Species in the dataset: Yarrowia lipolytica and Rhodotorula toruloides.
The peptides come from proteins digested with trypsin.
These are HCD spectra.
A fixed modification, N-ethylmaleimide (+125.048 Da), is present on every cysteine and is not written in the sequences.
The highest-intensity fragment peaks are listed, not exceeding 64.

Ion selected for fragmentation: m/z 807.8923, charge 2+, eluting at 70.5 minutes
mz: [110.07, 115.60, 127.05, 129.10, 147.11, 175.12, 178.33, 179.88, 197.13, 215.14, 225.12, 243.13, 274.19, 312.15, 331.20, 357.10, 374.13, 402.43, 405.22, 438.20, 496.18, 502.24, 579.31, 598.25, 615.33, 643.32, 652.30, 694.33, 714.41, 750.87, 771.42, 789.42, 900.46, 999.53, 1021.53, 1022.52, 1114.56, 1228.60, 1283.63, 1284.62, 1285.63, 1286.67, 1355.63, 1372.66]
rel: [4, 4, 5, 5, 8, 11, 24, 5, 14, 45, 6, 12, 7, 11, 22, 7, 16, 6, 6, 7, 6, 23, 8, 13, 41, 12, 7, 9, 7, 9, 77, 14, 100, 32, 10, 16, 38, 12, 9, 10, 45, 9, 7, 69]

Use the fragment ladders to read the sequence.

Taking the precursor at m/z 807.8923 with its charge of 2+, we get a neutral mass of 1613.770 Da.

y series from the C-terminal end, starting value H2O + H+ (19.018):
y1 175.12: +156.10 = R
y2 274.19: +99.07 = V
y3 502.24: +228.05 = C(+125.05)
y4 615.33: +113.09 = L/I
y5 714.41: +99.08 = V
y6 771.42: +57.01 = G
y7 900.46: +129.04 = E
y8 999.53: +99.07 = V
y9 1114.56: +115.03 = D
y10 1228.60: +114.04 = N
y11 1285.63: +57.03 = G
y12 1372.66: +87.03 = S
Intact peptide (MH+) less the final y ion: 242.12 = a gap, perhaps E + L/I, or N + Q

These singly charged ions give only part of the sequence: <242.12>SGNDVEGVLCVR. Any L could be I.

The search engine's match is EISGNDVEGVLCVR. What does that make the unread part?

EI weighs 242.127, for the gap of 242.12.
Whole peptide: calculated 1613.772 Da, measured 1613.770.

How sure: firm
Fragment assignments:
175.12: y1
215.14: a2
225.12: b2-18
243.13: b2
274.19: y2
312.15: b3-18
374.13: internal SGND
502.24: y3
598.25: b6-18
615.33: y4
643.32: y11^2
714.41: y5
771.42: y6
900.46: y7
999.53: y8
1114.56: y9
1228.60: y10
1285.63: y11
1355.63: y12-17
1372.66: y12